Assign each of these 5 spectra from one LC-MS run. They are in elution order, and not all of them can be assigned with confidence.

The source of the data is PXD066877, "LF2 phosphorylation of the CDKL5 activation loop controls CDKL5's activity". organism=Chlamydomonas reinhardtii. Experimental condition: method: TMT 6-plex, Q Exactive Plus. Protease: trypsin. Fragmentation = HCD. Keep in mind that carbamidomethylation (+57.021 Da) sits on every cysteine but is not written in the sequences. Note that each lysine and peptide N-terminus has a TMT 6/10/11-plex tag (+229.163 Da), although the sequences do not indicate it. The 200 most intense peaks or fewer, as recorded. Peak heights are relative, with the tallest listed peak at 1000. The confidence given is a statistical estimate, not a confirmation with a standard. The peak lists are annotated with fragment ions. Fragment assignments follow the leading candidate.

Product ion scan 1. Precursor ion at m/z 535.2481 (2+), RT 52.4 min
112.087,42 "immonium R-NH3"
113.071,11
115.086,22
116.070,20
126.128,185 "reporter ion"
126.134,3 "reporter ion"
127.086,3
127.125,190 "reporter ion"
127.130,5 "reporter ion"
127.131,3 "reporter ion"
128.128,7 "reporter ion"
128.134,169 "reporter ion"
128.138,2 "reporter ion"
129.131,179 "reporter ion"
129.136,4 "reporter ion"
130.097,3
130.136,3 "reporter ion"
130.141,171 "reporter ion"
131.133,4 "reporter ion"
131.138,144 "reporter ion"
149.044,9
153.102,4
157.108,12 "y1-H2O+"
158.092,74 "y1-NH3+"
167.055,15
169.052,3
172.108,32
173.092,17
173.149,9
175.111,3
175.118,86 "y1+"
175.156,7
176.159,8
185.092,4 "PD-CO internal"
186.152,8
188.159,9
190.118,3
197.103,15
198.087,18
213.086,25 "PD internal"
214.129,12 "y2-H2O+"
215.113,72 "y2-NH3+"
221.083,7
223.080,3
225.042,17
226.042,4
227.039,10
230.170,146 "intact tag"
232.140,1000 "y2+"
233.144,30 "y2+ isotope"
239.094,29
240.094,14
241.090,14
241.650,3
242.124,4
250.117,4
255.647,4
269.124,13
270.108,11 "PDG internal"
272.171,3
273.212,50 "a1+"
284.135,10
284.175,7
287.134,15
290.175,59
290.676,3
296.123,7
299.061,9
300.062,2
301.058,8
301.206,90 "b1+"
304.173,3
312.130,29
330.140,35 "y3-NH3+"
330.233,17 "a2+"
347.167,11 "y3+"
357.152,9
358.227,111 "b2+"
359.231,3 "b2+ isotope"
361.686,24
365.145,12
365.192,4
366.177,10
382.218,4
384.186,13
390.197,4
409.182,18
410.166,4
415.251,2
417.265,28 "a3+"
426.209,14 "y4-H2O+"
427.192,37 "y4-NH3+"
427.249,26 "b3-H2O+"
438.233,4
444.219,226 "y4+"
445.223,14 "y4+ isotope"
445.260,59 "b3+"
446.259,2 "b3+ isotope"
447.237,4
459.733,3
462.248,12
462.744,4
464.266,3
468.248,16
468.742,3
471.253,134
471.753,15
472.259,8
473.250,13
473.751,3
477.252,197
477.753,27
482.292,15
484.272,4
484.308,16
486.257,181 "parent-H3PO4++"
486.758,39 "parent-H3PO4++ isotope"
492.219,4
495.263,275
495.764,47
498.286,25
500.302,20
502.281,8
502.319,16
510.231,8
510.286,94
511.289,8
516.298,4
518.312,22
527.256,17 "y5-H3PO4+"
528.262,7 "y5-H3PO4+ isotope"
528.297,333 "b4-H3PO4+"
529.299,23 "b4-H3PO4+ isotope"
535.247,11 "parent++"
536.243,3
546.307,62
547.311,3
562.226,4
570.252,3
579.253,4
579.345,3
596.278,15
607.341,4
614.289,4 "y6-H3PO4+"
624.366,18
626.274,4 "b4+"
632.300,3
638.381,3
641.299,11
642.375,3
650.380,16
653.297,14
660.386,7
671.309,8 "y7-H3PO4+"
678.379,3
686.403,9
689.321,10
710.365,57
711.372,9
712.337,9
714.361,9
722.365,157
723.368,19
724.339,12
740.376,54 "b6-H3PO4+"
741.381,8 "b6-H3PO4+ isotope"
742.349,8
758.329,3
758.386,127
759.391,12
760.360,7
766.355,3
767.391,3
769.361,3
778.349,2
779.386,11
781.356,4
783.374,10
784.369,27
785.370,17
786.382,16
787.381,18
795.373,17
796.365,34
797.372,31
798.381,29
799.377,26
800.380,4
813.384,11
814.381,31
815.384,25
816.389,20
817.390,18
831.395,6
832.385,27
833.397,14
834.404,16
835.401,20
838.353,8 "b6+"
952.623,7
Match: AGST[Phospho]PDGR
Posterior probability: 0.99
Runners-up: nothing close

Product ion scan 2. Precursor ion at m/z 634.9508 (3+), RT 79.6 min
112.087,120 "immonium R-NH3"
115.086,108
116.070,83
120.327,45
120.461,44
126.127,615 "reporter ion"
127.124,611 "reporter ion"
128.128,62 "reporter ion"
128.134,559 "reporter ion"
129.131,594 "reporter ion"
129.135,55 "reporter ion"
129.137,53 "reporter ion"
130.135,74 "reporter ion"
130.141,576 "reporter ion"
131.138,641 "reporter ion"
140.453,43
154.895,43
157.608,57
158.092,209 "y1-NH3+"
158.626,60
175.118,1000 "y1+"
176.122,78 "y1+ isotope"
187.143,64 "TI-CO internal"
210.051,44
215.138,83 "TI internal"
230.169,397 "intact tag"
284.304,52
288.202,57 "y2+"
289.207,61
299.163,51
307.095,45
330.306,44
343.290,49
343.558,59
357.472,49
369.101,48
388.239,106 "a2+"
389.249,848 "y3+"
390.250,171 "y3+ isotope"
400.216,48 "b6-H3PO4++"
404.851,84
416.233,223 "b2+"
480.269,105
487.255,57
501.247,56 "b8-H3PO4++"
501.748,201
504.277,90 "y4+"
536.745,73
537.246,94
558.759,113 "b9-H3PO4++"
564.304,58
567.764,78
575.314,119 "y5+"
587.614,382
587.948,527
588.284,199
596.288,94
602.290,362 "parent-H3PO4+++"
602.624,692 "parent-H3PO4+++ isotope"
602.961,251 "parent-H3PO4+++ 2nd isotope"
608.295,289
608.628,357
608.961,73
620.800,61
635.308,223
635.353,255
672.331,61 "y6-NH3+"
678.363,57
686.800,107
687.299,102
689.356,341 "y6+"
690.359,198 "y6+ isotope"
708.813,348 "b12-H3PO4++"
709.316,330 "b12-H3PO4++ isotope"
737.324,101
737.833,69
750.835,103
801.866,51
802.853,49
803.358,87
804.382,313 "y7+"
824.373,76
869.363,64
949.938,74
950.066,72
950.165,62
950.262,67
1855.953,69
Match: GETS[Phospho]GRSDDNADTIR
Posterior probability: 0.45
Runners-up: GET[Phospho]SGRSDDNADTIR (prob. 0.45); GETSGRS[Phospho]DDNADTIR (prob. 0.05)
These differ only in where the modification sits.

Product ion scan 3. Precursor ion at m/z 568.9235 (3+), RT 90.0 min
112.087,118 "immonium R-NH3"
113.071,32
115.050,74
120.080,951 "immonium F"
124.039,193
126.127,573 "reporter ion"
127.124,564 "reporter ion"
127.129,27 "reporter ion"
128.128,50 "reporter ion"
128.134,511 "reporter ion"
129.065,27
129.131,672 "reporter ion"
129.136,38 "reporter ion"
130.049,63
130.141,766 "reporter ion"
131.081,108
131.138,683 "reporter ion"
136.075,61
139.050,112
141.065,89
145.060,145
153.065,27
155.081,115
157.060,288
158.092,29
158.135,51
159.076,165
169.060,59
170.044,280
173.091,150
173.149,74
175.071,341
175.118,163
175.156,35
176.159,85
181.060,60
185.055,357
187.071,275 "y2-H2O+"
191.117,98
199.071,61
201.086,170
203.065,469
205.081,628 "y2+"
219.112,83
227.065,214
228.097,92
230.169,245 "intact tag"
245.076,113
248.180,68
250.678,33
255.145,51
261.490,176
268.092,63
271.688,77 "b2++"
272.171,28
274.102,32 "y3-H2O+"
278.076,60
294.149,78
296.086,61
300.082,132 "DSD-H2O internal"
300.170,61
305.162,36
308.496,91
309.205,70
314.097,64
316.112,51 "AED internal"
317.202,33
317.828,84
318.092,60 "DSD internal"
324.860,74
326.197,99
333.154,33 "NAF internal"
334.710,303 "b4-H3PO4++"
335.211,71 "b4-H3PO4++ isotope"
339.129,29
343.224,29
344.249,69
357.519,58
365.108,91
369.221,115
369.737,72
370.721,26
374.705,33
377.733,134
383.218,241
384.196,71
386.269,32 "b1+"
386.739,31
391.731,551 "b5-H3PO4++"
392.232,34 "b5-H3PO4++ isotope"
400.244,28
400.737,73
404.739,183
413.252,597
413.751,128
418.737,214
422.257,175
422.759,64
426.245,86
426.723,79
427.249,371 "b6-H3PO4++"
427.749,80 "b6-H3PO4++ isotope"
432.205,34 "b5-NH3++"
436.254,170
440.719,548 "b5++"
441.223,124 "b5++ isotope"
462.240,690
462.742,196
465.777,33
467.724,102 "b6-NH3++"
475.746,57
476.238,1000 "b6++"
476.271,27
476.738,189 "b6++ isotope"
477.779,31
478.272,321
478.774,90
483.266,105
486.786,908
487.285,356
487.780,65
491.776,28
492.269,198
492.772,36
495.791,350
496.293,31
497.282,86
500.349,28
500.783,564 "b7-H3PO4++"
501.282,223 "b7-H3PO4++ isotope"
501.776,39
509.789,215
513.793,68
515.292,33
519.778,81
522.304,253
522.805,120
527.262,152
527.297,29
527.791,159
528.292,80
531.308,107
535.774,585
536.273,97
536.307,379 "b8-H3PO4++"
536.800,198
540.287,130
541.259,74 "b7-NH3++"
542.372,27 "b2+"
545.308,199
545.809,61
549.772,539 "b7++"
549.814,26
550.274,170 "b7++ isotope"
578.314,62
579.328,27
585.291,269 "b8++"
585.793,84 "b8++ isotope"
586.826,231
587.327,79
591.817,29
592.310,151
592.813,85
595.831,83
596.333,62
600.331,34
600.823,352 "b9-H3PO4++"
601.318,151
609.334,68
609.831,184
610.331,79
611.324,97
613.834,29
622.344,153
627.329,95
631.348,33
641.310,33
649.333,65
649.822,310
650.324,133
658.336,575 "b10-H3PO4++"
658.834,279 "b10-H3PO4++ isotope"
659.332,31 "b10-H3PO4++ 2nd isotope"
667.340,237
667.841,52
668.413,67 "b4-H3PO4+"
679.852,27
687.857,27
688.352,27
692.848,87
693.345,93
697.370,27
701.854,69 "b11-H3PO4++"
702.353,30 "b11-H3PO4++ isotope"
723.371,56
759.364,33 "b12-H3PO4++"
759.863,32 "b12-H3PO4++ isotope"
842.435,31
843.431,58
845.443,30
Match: RRGS[Phospho]NAFAEDSDA
Posterior probability: 0.99
Runners-up: nothing close

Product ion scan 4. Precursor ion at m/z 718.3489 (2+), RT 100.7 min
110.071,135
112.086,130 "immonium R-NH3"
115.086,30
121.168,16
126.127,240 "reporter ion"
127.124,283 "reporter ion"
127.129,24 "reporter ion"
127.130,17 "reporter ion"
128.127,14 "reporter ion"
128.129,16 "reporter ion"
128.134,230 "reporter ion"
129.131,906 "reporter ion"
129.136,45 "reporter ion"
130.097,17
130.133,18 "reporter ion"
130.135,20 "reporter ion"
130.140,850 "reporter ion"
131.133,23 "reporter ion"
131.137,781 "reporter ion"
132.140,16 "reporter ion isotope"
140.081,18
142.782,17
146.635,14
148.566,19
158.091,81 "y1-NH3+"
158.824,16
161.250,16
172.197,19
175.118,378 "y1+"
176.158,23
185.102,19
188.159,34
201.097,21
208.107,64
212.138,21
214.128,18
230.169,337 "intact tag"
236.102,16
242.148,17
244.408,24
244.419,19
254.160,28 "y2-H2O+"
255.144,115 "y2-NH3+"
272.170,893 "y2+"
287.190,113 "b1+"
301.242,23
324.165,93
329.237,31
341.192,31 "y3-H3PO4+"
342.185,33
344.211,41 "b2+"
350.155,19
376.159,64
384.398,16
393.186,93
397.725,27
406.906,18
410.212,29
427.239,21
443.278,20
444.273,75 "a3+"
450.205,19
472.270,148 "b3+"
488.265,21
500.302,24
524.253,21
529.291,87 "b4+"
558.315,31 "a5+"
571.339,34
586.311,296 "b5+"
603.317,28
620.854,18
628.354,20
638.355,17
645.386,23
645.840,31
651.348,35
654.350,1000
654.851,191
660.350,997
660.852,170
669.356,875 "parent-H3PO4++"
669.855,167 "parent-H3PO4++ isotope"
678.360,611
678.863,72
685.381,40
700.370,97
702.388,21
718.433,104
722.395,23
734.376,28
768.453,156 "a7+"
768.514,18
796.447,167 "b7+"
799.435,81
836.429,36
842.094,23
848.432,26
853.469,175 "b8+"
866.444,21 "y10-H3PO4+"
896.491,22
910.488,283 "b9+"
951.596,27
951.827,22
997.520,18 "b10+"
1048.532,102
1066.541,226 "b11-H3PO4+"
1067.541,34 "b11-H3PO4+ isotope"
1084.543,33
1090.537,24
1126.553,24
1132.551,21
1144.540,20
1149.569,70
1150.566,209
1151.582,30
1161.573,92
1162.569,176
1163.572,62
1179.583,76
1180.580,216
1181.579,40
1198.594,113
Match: GGQGGPLGGSS[Phospho]PR
Posterior probability: 0.99
Runners-up: nothing close

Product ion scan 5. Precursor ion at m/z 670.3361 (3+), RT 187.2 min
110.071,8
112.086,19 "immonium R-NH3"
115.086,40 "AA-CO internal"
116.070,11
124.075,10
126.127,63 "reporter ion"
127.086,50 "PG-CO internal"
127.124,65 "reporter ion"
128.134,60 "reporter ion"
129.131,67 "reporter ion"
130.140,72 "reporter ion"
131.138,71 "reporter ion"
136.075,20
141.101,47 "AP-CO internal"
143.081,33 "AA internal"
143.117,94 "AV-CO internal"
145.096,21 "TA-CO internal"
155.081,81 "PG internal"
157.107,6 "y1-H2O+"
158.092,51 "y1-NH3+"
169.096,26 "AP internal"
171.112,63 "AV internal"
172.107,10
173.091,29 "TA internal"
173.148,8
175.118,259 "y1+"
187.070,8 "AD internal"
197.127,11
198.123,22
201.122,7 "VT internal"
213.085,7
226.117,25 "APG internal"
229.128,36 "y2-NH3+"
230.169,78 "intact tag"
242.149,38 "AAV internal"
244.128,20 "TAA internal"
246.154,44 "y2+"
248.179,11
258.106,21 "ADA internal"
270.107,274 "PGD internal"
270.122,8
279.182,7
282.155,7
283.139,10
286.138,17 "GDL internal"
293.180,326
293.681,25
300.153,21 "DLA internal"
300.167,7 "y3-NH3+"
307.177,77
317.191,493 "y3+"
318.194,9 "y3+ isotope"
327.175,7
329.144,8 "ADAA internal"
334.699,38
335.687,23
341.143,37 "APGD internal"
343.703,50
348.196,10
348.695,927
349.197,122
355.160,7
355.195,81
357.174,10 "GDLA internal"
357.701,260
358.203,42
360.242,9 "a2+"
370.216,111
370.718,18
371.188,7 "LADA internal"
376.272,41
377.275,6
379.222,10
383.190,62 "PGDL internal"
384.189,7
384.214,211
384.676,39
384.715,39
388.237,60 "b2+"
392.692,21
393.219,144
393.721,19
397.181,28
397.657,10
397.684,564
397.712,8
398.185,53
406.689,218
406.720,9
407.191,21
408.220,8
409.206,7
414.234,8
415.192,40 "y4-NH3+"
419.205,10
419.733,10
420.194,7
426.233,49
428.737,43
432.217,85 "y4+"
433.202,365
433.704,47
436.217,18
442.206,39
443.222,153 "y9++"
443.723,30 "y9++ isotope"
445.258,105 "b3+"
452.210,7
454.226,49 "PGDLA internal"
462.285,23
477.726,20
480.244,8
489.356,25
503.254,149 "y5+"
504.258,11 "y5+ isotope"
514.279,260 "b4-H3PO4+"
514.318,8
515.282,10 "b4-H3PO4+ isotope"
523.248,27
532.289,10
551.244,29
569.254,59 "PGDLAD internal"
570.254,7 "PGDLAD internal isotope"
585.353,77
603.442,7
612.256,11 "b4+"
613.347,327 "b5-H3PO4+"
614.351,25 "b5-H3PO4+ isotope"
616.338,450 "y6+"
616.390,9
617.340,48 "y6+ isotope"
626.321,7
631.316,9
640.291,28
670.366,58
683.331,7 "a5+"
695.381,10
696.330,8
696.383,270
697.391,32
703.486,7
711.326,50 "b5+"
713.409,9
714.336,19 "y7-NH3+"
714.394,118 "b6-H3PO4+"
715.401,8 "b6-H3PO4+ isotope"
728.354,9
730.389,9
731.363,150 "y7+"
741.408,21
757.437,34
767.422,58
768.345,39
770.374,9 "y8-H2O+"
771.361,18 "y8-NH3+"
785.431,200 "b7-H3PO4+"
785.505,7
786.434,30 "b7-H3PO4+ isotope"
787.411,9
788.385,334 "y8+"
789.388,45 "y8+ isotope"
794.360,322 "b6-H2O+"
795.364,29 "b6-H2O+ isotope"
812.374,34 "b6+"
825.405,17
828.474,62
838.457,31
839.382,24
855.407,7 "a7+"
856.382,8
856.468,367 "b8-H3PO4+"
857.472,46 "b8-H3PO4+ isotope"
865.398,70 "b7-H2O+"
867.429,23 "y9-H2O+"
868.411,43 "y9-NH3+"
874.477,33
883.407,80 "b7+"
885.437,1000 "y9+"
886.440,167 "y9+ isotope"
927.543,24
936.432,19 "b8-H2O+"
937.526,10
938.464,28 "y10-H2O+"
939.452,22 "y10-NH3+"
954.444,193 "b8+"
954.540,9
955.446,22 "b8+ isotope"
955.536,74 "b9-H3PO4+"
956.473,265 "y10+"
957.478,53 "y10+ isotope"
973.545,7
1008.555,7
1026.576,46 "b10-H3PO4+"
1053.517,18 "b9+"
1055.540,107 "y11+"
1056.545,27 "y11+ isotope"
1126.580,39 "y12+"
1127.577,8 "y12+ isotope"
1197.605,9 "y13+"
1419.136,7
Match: SAGS[Phospho]VTAAVAPGDLADAAR
Posterior probability: 0.99
Runners-up: nothing close